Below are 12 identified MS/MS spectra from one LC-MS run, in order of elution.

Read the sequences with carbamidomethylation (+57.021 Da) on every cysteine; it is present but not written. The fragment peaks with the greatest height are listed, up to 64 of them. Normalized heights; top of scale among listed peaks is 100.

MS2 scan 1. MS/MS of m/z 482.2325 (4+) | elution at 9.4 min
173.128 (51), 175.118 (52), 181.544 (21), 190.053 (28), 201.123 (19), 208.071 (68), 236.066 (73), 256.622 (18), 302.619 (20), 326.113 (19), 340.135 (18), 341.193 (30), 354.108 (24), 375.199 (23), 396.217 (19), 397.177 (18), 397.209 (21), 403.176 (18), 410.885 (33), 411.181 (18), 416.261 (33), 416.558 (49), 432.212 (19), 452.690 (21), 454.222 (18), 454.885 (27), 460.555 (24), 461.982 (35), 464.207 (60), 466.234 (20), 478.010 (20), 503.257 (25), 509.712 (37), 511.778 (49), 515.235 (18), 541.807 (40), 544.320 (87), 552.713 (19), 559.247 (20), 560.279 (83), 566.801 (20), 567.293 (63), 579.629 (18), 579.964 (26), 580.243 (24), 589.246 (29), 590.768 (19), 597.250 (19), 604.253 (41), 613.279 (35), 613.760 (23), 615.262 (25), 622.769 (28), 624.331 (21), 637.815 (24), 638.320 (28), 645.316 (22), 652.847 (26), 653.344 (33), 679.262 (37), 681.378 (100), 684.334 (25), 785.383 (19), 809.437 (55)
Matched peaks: y1+ (175.118) | y3+ (416.261) | y4+ (544.320) | y5+ (681.378) | y5++ (341.193) | y6+ (809.437) | y8++ (511.778) | y10++ (624.331) | y10+++ (416.558) | y11++ (652.847) | y15+++ (579.629) | b1+ (190.053) | b6+ (679.262) | b6++ (340.135) | b8++ (452.690) | b9++ (509.712) | b10++ (559.247) | y9-NH3++ (567.293) | b5-H2O++ (302.619) | b6-CH4SO+ (615.262) | prec-CH4SO++++ (466.234) | y15+++ 13C (579.964) | y11++ 13C (653.344)
Candidate sequences: {"(ac)-M(ox)HHGTGPQNVQHQLQR": "almost certain, 99%"}
Matched intensity: 42% | Cleavages seen: 10 of 15 | From protein: E1A-binding protein p400 (EP400, Q96L91) | Position in protein: 1-16

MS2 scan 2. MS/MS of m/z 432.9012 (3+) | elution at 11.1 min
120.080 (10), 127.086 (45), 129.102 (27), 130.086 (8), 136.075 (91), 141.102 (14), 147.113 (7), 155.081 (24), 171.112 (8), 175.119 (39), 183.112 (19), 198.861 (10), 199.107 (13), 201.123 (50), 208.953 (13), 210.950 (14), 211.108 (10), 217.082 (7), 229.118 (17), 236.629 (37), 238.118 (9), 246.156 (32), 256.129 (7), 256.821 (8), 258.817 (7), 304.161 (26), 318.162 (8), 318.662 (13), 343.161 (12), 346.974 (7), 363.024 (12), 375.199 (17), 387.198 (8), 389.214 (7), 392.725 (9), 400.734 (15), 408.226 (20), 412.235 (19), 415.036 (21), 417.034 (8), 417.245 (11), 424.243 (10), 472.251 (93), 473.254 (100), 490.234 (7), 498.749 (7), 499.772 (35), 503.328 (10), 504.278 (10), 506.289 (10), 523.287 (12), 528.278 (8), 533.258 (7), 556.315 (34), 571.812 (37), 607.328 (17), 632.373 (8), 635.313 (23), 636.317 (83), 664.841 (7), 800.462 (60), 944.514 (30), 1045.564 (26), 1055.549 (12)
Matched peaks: y1+ (175.119) | y4+ (503.328) | y5+ (632.373) | y7+ (800.462) | y7++ (400.734) | y9+ (944.514) | y10+ (1045.564) | y10++ (523.287) | y11++ (571.812) | b2+ (155.081) | a2+ (127.086) | int. PTG-H2O (238.118) | int. PTG (256.129) | int. PTGS (343.161)
Candidate sequences: {"GPPTGSPAESIKR": "almost certain, 99%"}
Matched intensity: 24% | Cleavages seen: 7 of 12 | From protein: Ataxin-7 (ATXN7, O15265) | Position in protein: 778-790

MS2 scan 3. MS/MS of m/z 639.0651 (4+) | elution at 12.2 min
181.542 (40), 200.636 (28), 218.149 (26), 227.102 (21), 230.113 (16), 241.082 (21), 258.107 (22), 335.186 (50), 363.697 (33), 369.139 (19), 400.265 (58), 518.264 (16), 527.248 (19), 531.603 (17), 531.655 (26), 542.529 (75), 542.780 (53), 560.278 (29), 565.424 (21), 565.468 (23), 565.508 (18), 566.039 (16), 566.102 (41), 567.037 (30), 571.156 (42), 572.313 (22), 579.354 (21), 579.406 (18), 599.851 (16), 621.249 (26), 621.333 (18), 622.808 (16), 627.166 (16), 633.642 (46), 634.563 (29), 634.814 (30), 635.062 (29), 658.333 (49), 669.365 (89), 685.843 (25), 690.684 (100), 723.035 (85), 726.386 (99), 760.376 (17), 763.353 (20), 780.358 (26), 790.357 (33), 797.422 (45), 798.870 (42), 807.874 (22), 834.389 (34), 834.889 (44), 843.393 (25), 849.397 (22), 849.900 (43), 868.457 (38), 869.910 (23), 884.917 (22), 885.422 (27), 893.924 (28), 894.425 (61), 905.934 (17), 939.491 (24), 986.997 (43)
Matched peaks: y3+ (400.265) | y3++ (200.636) | y5+ (572.313) | y6+ (669.365) | y6++ (335.186) | y7+ (726.386) | y7++ (363.697) | y8+ (797.422) | y9+ (868.457) | y10+ (939.491) | y20++ (986.997) | y20+++ (658.333) | y21+++ (690.684) | y22+++ (723.035) | y22++++ (542.529) | b2+ (258.107) | b15++ (807.874) | b16++ (843.393) | b2-NH3+ (241.082) | b3-H2O+ (369.139) | b14-H2O++ (763.353) | b15-H2O++ (798.870) | b16-H2O++ (834.389) | b17-H2O++ (869.910) | a2+ (230.113) | prec-H2O++++ (634.563) | int. EP (227.102) | y22++++ 13C (542.780) | prec-H2O++++ 13C (634.814) | prec-H2O++++ 13C2 (635.062) | b16-H2O++ 13C (834.889)
Candidate sequences: {"QEEPPPGPQRPDQSAAAAGPGDPKR": "highly likely, 90%"}
Matched intensity: 60% | Cleavages seen: 11 of 24 | From protein: Telomerase RNA component interacting RNase (TRIR, Q9BQ61) | Position in protein: 81-105

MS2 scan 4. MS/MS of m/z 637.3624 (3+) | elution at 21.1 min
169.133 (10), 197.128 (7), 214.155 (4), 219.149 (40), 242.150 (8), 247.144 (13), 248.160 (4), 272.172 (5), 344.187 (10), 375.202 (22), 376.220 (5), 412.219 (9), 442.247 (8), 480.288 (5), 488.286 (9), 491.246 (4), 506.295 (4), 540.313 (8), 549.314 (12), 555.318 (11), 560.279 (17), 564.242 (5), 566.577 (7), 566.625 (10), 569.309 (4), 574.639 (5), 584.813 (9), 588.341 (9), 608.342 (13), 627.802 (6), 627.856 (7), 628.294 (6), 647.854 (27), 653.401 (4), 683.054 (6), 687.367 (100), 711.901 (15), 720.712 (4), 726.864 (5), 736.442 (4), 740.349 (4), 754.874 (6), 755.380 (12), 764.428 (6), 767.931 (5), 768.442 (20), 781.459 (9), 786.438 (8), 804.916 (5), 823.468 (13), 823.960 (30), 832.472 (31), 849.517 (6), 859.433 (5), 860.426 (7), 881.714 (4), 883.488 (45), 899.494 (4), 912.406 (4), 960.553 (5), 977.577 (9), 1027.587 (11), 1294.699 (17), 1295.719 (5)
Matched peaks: y2+ (248.160) | y3+ (376.220) | y4+ (491.246) | y6+ (687.367) | y6++ (344.187) | y7+ (786.438) | y8+ (883.488) | y8++ (442.247) | y9++ (506.295) | y12+ (1294.699) | y12++ (647.854) | y13++ (711.901) | y14++ (768.442) | y15++ (832.472) | y15+++ (555.318) | y16+++ (588.341) | b2+ (247.144) | b3+ (375.202) | b4+ (488.286) | b8+ (899.494) | b9+ (1027.587) | b14++ (767.931) | y15-H2O++ (823.468) | y15-NH3++ (823.960) | a2+ (219.149) | int. PV-CO (169.133) | int. PV (197.128) | int. QL-CO (214.155) | int. QL (242.150) | int. KPGE (412.219) | int. PGEKPV (608.342)
Candidate sequences: {"FVQLKPGEKPVPVDQTK": "almost certain, 99%"}
Matched intensity: 71% | Cleavages seen: 12 of 16 | From protein: Mediator of RNA polymerase II transcription subunit 6 (MED6, O75586) | Position in protein: 192-208

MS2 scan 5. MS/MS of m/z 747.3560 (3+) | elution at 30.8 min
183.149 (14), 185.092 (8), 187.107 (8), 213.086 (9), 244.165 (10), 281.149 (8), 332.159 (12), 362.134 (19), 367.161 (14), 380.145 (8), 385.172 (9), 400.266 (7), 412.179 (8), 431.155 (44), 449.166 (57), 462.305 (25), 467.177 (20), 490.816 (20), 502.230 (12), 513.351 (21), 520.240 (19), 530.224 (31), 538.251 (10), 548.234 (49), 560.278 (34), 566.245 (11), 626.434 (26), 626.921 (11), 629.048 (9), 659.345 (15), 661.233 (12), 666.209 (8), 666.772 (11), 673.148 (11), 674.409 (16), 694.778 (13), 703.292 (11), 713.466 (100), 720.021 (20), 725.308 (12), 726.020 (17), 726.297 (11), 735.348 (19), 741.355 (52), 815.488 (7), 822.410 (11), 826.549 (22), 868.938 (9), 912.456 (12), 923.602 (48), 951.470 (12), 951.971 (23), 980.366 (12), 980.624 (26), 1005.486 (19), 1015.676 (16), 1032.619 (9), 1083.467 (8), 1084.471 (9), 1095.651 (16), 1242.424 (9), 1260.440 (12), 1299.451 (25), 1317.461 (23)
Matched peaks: y2+ (244.165) | y3+ (400.266) | y4+ (513.351) | y5+ (626.434) | y6+ (713.466) | y7+ (826.549) | y8+ (923.602) | y8++ (462.305) | y9+ (980.624) | y9++ (490.816) | y10+ (1095.651) | y15++ (868.938) | y16++ (912.456) | y18++ (1005.486) | b11+ (1260.440) | b12+ (1317.461) | b2-H2O+ (213.086) | b9-H2O+ (980.366) | b11-H2O+ (1242.424) | b12-H2O+ (1299.451) | prec-CH4SO+++ (726.020) | prec-H2O+++ (741.355)
Candidate sequences: {"ETADSHENNM(ox)DGPISLIRPK": "almost certain, 99%"}
Matched intensity: 44% | Cleavages seen: 12 of 19 | From protein: Zinc finger protein Helios (IKZF2, Q9UKS7) | Position in protein: 371-390

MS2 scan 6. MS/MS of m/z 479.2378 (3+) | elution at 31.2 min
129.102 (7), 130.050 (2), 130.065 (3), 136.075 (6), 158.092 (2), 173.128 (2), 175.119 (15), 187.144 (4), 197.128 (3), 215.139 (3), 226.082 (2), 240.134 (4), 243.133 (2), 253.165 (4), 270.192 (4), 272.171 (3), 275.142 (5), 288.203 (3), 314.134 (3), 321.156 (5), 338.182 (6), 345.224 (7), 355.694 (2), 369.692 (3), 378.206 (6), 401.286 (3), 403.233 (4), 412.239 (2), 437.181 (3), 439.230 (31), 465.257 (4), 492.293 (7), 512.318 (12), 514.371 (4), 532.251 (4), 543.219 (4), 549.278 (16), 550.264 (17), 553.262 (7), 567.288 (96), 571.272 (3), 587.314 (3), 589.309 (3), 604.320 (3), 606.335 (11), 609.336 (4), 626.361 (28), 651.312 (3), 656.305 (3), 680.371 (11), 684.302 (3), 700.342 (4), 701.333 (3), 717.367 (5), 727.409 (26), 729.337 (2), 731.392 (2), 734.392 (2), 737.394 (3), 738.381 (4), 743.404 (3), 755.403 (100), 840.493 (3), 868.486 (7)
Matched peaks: y1+ (175.119) | y2+ (288.203) | y3+ (345.224) | y4+ (492.293) | y5+ (606.335) | y6+ (734.392) | b5+ (571.272) | y1-NH3+ (158.092) | y2-H2O+ (270.192) | y5-NH3+ (589.309) | y6-NH3+ (717.367) | y9-H2O++ (532.251) | b2-H2O+ (240.134) | b5-H2O+ (553.262) | b6-H2O+ (684.302)
Candidate sequences: {"EKPTDMQNFGLR": "highly likely, 90%"}
Matched intensity: 14% | Cleavages seen: 7 of 11 | From protein: SWI/SNF complex subunit SMARCC2 (SMARCC2, Q8TAQ2) | Position in protein: 567-578

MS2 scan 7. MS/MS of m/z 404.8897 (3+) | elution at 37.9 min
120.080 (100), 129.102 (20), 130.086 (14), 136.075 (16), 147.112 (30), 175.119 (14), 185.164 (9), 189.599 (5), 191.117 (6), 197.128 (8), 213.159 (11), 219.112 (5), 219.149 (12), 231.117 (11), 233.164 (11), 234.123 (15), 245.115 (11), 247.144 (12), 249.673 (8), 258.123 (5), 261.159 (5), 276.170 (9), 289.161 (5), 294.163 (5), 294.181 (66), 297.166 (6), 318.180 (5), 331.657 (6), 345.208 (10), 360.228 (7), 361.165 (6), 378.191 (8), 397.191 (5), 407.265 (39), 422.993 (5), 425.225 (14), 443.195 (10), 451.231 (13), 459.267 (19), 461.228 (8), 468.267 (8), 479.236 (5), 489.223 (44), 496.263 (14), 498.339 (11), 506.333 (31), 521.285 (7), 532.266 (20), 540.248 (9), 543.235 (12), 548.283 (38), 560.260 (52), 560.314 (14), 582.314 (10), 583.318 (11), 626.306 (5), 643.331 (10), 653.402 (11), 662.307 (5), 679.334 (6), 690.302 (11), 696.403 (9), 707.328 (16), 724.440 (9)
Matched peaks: y1+ (147.112) | y2+ (294.181) | y3+ (407.265) | y4+ (506.333) | y5+ (653.402) | y6+ (724.440) | b3+ (361.165) | b4+ (489.223) | b4++ (245.115) | b5+ (560.260) | b6+ (707.328) | y1-H2O+ (129.102) | y1-NH3+ (130.086) | y2-H2O+ (276.170) | b3-CH4SO+ (297.166) | b4-CH4SO+ (425.225) | b5-CH4SO+ (496.263) | b5-NH3+ (543.235) | b6-CH4SO+ (643.331) | b6-NH3+ (690.302) | a4+ (461.228) | a5+ (532.266) | a6+ (679.334) | int. VI-CO (185.164) | int. AF-CO (191.117) | int. VI (213.159) | int. AF (219.112) | int. FV-CO (219.149) | int. IF-CO (233.164) | int. FV (247.144) | int. IF (261.159) | int. AFV (318.180) | int. FVI (360.228) | imm F (120.080)
Candidate sequences: {"M(ox)RGQAFVIFK": "almost certain, 99%"}
Matched intensity: 68% | Cleavages seen: 7 of 9

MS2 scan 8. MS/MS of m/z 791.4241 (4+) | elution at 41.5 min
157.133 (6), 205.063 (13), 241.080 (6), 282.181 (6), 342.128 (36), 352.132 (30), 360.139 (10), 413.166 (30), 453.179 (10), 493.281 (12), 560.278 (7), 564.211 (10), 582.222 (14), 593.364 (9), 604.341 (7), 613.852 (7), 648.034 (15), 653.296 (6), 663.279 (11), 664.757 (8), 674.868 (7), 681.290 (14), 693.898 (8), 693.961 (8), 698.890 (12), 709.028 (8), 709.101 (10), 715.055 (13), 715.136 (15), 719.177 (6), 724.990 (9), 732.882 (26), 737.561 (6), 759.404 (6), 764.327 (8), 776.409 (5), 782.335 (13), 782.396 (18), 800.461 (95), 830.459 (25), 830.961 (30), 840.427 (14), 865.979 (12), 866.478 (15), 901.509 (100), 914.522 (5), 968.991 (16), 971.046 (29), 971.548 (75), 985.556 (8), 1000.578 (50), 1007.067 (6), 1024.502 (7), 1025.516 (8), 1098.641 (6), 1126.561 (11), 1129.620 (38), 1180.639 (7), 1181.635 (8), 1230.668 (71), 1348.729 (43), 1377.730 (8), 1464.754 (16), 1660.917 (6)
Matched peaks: y7+ (840.427) | y9+ (1025.516) | y10+ (1126.561) | y13+ (1464.754) | y13++ (732.882) | y18++ (968.991) | b9+ (914.522) | b10+ (985.556) | b10++ (493.281) | b11+ (1098.641) | b12++ (613.852) | y19-NH3++ (1024.502) | b24-H2O++ (1181.635) | a2+ (157.133)
Candidate sequences: {"AIASLHHLAALQGSISQPQITGQGTLEHQR": "highly likely, 90%"}
Matched intensity: 13% | Cleavages seen: 8 of 29 | From protein: Integrator complex subunit 10 (INTS10, Q9NVR2) | Position in protein: 465-494
Probably mixed in: M(ox)GFTEVTPVTGASLR (2+), giving b2+ (205.063) | b3+ (352.132) | b4+ (453.179) | b5+ (582.222) | y6+ (604.341) | b6+ (681.290) | b7+ (782.335) | y8+ (800.461) | y9+ (901.509) | y10+ (1000.578) | y11+ (1129.620) | y12+ (1230.668) | y13+ (1377.730)

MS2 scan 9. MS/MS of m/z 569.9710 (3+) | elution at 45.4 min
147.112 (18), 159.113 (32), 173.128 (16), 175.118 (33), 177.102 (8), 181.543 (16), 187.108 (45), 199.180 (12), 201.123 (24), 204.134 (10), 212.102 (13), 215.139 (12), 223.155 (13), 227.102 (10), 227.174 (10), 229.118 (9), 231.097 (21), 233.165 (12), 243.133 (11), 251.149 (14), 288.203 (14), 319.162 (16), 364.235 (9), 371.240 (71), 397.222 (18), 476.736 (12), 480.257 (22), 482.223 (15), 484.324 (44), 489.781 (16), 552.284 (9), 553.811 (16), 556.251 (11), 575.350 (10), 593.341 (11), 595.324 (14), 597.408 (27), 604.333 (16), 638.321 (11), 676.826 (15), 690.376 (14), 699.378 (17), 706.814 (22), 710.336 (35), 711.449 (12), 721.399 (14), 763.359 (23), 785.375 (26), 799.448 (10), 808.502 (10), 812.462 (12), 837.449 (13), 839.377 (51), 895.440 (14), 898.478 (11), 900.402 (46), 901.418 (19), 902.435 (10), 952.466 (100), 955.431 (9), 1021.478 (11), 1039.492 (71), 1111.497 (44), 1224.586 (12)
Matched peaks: y1+ (175.118) | y3+ (371.240) | y4+ (484.324) | y5+ (597.408) | y6+ (711.449) | y7+ (808.502) | b6+ (785.375) | b7+ (900.402) | b9+ (1111.497) | b9++ (556.251) | b10+ (1224.586) | a2+ (233.165)
Candidate sequences: {"FINHLCDPNIIPVR": "almost certain, 99%"}
Matched intensity: 26% | Cleavages seen: 7 of 13 | From protein: Histone-lysine N-methyltransferase EHMT2 (EHMT2, Q96KQ7) | Position in protein: 1110-1123

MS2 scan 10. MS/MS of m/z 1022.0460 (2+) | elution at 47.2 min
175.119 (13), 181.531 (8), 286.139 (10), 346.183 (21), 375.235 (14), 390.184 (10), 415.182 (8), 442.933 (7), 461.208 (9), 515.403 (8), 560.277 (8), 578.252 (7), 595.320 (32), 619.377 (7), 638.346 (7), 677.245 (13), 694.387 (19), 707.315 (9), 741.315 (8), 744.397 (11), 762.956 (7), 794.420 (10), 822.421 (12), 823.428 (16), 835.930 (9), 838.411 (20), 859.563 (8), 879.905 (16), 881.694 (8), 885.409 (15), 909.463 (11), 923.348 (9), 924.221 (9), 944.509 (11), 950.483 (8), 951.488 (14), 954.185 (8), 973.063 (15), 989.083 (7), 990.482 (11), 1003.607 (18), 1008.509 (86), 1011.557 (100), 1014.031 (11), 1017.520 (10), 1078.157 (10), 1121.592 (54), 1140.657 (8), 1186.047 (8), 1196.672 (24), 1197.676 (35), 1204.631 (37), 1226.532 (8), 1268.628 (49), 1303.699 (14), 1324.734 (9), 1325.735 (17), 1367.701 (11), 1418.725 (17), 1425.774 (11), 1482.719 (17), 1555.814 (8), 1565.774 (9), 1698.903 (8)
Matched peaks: y1+ (175.119) | y3+ (346.183) | y4+ (461.208) | y7+ (744.397) | y10+ (1011.557) | y12+ (1196.672) | y13+ (1324.734) | y14+ (1425.774)
Candidate sequences: {"LLFDETQGKPAVAVIDNGR": "highly likely, 90%"}
Matched intensity: 19% | Cleavages seen: 8 of 18 | From protein: Structural maintenance of chromosomes flexible hinge domain-containing protein 1 (SMCHD1, A6NHR9) | Position in protein: 169-187
Probably mixed in: VADEM(ox)DVM(ox)LGQEVGYSIR (2+), giving b3+ (286.139) | y3+ (375.235) | b4+ (415.182) | y5+ (595.320) | b6+ (677.245) | y6+ (694.387) | y7+ (823.428) | b8+ (923.348) | y8+ (951.488) | y9+ (1008.509) | y10+ (1121.592) | y11+ (1268.628) | y12+ (1367.701) | y13+ (1482.719)

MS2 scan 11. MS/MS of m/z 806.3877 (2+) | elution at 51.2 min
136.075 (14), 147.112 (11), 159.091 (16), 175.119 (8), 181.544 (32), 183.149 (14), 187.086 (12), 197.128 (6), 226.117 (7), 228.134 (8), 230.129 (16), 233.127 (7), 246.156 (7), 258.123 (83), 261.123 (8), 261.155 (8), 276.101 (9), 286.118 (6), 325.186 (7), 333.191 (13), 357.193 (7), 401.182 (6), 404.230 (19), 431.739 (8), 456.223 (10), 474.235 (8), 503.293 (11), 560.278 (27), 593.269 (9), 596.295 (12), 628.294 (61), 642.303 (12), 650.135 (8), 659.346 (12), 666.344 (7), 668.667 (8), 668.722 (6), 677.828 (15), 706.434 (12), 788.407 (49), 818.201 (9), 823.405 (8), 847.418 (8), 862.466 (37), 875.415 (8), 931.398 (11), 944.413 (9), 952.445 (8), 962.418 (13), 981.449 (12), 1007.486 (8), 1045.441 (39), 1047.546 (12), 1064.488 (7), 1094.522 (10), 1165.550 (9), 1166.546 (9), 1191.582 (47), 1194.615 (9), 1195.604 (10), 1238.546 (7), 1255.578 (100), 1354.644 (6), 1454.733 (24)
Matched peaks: y1+ (147.112) | y7+ (931.398) | y8+ (1045.441) | y10+ (1255.578) | y10++ (628.294) | y11+ (1354.644) | y11++ (677.828) | b2+ (258.123) | b3+ (357.193) | y8-CH4SO+ (981.449) | y9-CH4SO+ (1094.522) | y10-CH4SO+ (1191.582) | y10-NH3+ (1238.546) | y10-CH4SO++ (596.295) | a2+ (230.129) | int. PIN (325.186) | imm Y (136.075) | imm W (159.091)
Candidate sequences: {"AWVPINNCYLM(ox)SK": "highly likely, 90%"}
Matched intensity: 47% | Cleavages seen: 5 of 12 | From protein: MYND-type zinc finger-containing chromatin reader ZMYND8 (ZMYND8, Q9ULU4) | Position in protein: 314-326

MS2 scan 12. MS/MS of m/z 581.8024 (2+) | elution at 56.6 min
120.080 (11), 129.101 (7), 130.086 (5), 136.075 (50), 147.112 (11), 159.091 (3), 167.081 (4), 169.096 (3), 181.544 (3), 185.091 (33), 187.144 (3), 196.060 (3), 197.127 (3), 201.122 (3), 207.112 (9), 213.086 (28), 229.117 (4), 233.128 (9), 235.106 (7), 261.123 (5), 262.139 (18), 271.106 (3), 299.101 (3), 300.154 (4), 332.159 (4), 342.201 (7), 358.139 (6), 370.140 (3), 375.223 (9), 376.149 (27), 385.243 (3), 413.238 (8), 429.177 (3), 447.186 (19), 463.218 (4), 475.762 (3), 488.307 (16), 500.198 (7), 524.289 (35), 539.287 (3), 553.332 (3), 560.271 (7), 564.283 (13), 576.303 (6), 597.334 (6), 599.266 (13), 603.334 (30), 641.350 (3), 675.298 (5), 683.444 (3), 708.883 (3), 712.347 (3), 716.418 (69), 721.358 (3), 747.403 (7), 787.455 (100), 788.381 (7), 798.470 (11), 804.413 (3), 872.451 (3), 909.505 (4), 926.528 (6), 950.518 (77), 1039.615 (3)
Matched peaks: y1+ (147.112) | y2+ (262.139) | y3+ (375.223) | y4+ (488.307) | y5+ (603.334) | y6+ (716.418) | y7+ (787.455) | y8+ (950.518) | y8++ (475.762) | y9++ (524.289) | b2+ (213.086) | b3+ (376.149) | b4+ (447.186) | b5+ (560.271) | b6+ (675.298) | b7+ (788.381) | y1-H2O+ (129.101) | y1-NH3+ (130.086) | b3-H2O+ (358.139) | b4-H2O+ (429.177) | a2+ (185.091) | int. LD-CO (201.122) | int. YA-CO (207.112) | int. LD (229.117) | int. PY-CO (233.128) | int. YA (235.106) | int. PY (261.123) | int. ALD (300.154) | int. PYA (332.159) | int. LDL (342.201) | int. ALDL (413.238) | int. YALD (463.218) | imm Y (136.075)
Candidate sequences: {"DPYALDLIDK": "almost certain, 99%"}
Matched intensity: 81% | Cleavages seen: 9 of 9 | From protein: Cyclin-dependent kinase 9 (CDK9, P50750) | Position in protein: 285-294

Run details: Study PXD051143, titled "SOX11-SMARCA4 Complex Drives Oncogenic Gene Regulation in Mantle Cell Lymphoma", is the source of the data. Source organism: Homo sapiens. Conditions of this sample: strain: JVM2; material: nuclear protein extract; genotype: BioID2-SOX11 fusion; treatment: doxycycline 0.1 ug/mL and biotin 50 uM; time: 24 h; extract: streptavidin pull-down of biotinylated proteins. Proteolysis: trypsin. The fragmentation method was HCD, and the measurements were made on Orbitrap Fusion Lumos.